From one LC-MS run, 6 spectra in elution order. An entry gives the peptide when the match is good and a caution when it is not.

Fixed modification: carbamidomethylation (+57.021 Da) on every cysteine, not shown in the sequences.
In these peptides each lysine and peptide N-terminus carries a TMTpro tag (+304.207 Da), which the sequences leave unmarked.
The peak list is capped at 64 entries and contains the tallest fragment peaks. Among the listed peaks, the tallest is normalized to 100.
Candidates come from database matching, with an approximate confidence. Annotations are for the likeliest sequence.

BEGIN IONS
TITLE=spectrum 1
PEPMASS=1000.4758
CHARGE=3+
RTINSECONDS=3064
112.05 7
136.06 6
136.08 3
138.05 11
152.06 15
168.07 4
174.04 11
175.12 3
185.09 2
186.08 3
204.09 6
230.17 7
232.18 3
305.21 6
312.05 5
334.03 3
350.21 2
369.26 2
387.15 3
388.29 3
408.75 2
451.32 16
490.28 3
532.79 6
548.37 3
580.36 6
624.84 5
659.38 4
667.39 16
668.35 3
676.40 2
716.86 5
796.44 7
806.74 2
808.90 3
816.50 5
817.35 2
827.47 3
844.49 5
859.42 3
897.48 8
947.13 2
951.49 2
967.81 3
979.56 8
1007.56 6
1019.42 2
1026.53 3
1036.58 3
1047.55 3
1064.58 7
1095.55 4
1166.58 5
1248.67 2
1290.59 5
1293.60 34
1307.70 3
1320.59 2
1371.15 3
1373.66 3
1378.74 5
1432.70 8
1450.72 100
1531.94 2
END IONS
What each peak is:
451.32 → y1
580.36 → y2
667.39 → y3
796.44 → y4
897.48 → y5
1026.53 → y6
676.40 → b4
844.49 → b6
1007.56 → b7
1064.58 → b8
532.79 → b8 2+
1248.67 → b10
624.84 → b10 2+
668.35 → b11 2+
1450.72 → b12
1095.55 → y7-H2O
1166.58 → y8-H2O
659.38 → b4-NH3
827.47 → b6-NH3
1047.55 → b8-NH3
1432.70 → b12-H2O
716.86 → b12-H2O 2+
808.90 → b14-H3PO4 2+
859.42 → b15-H3PO4 2+
816.50 → a6
979.56 → a7
1036.58 → a8
967.81 → precursor-H3PO4 3+
185.09 → PS internal
387.15 → PSSD internal
136.08 → imm Y
305.21 → cleaved tag
What it could be:
* RTGGPAYGPSSDPS[Phospho]TASETESEK, probability 65%
* RTGGPAYGPSSDPSTAS[Phospho]ETESEK, probability 25%
* RTGGPAYGPSSDPST[Phospho]ASETESEK, probability 5%
The peaks do not settle the modification site.

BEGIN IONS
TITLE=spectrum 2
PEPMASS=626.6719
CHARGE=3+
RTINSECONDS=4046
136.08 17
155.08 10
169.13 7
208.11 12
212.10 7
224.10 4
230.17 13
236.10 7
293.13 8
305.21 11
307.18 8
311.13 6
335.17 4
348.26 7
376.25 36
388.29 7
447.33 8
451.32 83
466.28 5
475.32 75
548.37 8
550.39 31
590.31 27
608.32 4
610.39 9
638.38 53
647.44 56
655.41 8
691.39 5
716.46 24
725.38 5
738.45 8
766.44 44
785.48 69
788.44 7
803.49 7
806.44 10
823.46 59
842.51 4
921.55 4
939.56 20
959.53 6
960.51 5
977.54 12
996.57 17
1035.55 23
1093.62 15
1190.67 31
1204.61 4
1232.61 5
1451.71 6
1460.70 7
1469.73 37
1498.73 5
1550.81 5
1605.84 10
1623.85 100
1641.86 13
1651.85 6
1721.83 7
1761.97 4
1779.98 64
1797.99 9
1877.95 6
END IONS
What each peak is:
451.32 → y1
550.39 → y2
647.44 → y3
376.25 → b1
475.32 → b2
638.38 → b3
766.44 → b4
823.46 → b5
977.54 → b7
716.46 → y4-H3PO4
803.49 → y5-H3PO4
806.44 → b5-NH3
959.53 → b7-H2O
960.51 → b7-NH3
348.26 → a1
447.33 → a2
610.39 → a3
738.45 → a4
155.08 → GP internal
212.10 → GPG internal
136.08 → imm Y
305.21 → cleaved tag
What it could be:
* AVYQGPGSS[Phospho]PVK, probability 95%

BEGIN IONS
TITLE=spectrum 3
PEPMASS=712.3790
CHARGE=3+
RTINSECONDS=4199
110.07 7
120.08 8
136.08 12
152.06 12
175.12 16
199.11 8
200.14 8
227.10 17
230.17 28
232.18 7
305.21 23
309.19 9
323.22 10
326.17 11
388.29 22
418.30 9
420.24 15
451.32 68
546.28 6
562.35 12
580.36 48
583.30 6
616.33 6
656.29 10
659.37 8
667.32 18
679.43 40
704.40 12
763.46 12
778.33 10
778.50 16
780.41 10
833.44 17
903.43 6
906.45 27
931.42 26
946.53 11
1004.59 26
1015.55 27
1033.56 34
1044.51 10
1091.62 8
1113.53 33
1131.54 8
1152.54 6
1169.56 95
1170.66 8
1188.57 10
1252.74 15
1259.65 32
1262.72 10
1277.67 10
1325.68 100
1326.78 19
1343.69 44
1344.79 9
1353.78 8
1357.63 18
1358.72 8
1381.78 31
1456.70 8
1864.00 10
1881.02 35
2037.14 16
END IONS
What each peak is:
451.32 → y1
580.36 → y2
679.43 → y3
778.50 → y4
1004.59 → y6
1091.62 → y7
931.42 → b5
1044.51 → b6
1131.54 → b7
1357.63 → b9
1456.70 → b10
562.35 → y2-H2O
309.19 → b3-H3PO4 2+
704.40 → b4-H3PO4
833.44 → b5-H3PO4
946.53 → b6-H3PO4
1033.56 → b7-H3PO4
1113.53 → b7-H2O
1259.65 → b9-H3PO4
1358.72 → b10-H3PO4
903.43 → a5
326.17 → PEV internal
305.21 → cleaved tag
What it could be:
* RSS[Phospho]SELSPEVVEK, probability 60%
* RS[Phospho]SSELSPEVVEK, probability 35%
The peaks do not settle the modification site.

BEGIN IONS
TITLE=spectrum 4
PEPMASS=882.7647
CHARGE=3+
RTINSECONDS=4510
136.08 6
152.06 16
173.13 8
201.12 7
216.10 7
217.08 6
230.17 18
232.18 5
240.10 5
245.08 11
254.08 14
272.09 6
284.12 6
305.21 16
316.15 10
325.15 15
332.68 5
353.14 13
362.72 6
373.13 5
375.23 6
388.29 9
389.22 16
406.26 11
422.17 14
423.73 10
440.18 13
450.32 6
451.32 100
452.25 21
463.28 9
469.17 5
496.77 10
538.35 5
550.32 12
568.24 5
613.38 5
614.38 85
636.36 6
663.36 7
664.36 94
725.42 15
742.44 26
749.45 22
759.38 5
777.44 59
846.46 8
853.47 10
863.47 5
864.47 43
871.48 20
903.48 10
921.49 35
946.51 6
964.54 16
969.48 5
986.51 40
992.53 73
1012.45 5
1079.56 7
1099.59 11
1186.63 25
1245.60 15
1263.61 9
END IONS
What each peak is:
451.32 → y1
614.38 → y2
742.44 → y3
871.48 → y4
986.51 → y5
1099.59 → y6
1186.63 → y7
406.26 → b1
463.28 → b2
550.32 → b3
664.36 → b4
777.44 → b5
864.47 → b6
921.49 → b7
992.53 → b8
1079.56 → b9
725.42 → y3-NH3
853.47 → y4-H2O
969.48 → y5-NH3
846.46 → b6-H2O
903.48 → b7-H2O
1263.61 → b11-H3PO4
636.36 → a4
749.45 → a5
964.54 → a8
173.13 → IS-CO internal
201.12 → IS internal
216.10 → SGA internal
217.08 → DE-CO internal
245.08 → DE internal
316.15 → SLD internal
373.13 → DEQ internal
136.08 → imm Y
305.21 → cleaved tag
What it could be:
* TGSNISGASS[Phospho]DVSLDEQYK, probability 95%

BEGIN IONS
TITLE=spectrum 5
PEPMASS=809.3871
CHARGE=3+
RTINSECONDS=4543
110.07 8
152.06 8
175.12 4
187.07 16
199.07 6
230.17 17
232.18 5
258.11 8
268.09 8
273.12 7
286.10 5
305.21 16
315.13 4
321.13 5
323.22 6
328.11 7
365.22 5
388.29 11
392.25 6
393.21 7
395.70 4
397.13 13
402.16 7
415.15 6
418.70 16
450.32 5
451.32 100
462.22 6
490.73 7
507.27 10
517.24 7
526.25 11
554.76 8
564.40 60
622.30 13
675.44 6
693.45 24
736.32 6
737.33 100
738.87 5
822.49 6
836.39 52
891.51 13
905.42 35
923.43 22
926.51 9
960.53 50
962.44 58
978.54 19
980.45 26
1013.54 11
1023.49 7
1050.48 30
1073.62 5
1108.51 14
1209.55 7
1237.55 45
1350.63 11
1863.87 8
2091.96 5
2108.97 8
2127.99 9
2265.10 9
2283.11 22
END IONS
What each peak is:
451.32 → y1
564.40 → y2
693.45 → y3
822.49 → y4
392.25 → b1
507.27 → b2
622.30 → b3
737.33 → b4
836.39 → b5
923.43 → b6
980.45 → b7
1108.51 → b9
1237.55 → b10
1350.63 → b11
675.44 → y3-H2O
891.51 → y5-H3PO4
978.54 → y6-H3PO4
905.42 → b6-H2O
962.44 → b7-H2O
1209.55 → a10
187.07 → GE internal
258.11 → AGE internal
273.12 → SGAG internal
315.13 → GAGE internal
305.21 → cleaved tag
What it could be:
* SDDDVSGAGELSS[Phospho]EELK, probability 90%
* SDDDVSGAGELS[Phospho]SEELK, probability 5%
The peaks do not settle the modification site.

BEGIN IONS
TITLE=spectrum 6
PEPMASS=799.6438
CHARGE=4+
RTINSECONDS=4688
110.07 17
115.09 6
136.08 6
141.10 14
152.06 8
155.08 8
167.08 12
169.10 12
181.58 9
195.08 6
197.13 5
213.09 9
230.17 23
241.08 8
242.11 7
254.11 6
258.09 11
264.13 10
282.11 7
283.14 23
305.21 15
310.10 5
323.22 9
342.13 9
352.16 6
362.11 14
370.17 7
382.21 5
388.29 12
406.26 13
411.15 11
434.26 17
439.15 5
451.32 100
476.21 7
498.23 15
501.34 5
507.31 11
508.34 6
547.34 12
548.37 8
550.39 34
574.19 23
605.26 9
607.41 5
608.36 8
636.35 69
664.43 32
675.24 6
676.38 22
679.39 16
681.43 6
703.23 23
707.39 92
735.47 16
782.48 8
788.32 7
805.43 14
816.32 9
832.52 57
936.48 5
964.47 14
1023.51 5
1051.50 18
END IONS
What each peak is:
451.32 → y1
550.39 → y2
664.43 → y3
735.47 → y4
832.52 → y5
406.26 → b1
507.31 → b2
636.35 → b3
707.39 → b4
964.47 → b6
1051.50 → b7
608.36 → a3
679.39 → a4
936.48 → a6
1023.51 → a7
141.10 → AP-CO internal
155.08 → PG internal
169.10 → AP internal
213.09 → PD internal
242.11 → SPG internal
258.09 → PC internal
283.14 → PAN internal
342.13 → PDE internal
362.11 → PPS[Phospho] internal
370.17 → PGSQ internal
382.21 → PANV internal
498.23 → PGSQQ internal
574.19 → PPS[Phospho]PD internal
703.23 → PPS[Phospho]PDE internal
305.21 → cleaved tag
What it could be:
* TTEAPCSPGSQQPPS[Phospho]PDELPANVK, probability 65%
* TTEAPCSPGS[Phospho]QQPPSPDELPANVK, probability 20%
* another sequence or form, probability 15%
The peaks do not settle the modification site.

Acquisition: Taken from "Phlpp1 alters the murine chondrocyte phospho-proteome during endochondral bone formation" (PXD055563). The biological material was derived from Mus musculus. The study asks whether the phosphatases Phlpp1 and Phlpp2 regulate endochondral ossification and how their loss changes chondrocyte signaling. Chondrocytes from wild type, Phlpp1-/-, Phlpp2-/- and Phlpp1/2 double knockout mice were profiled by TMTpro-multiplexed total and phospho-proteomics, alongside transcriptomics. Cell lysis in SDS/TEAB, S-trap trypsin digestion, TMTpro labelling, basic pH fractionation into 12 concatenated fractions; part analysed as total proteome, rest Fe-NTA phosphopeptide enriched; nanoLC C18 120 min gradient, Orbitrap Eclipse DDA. The sample: material: chondrocytes; extract: phosphopeptide enriched (Fe-NTA); fraction: 02. Protein digestion was performed with trypsin.